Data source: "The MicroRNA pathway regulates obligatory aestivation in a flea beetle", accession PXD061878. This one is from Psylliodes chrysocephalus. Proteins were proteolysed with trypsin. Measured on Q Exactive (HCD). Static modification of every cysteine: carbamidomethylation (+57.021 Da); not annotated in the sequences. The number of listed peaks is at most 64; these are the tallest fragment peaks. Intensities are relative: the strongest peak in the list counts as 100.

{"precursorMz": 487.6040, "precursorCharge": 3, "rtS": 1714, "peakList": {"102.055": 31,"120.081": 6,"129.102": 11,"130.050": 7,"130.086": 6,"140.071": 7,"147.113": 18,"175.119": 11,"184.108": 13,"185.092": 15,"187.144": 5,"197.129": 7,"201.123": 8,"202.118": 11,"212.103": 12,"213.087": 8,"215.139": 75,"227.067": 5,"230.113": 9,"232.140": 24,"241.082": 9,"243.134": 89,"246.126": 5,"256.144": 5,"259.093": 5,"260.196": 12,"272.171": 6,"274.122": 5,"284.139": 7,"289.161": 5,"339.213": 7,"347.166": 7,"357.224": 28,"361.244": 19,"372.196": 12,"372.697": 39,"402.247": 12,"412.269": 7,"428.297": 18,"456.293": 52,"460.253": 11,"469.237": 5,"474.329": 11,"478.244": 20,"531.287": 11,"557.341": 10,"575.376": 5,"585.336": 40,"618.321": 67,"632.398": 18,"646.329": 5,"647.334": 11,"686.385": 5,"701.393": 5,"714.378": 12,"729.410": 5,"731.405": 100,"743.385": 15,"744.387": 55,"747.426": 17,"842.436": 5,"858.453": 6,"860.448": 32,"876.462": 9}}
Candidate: RVTVEEDGTITIK
Confidence in the match: 99%
Calculated monoisotopic mass: 1459.7882 Da
From protein: Uncharacterized protein (PSYICH_LOCUS1702, A0A9P0CBI3)
Location: 23-35
Taxon: Psylliodes chrysocephalus
Measured neutral mass: 1459.790 Da
Residues whose order the peaks leave open: R1-T3
Annotated peaks: Imm-E 102.055; b2-NH3++ 120.081; y1-H2O 129.102; y1-NH3 130.086; y1 147.113; y2 260.196; b3-H2O 339.213; b3 357.224; y3 361.244; a4 428.297; b4 456.293; y4 474.329; a5 557.341; y5 575.376; b5 585.336; y6 632.398; a6 686.385; b6 714.378; y7-H2O 729.410; y7 747.426; y8-H2O 858.453; y8 876.462
Another precursor seems to contribute: QTPWLDGR (2+), giving y1 175.119; b2 230.113; y2 232.140; y3 347.166; y4 460.253; y5 646.329; y6 743.385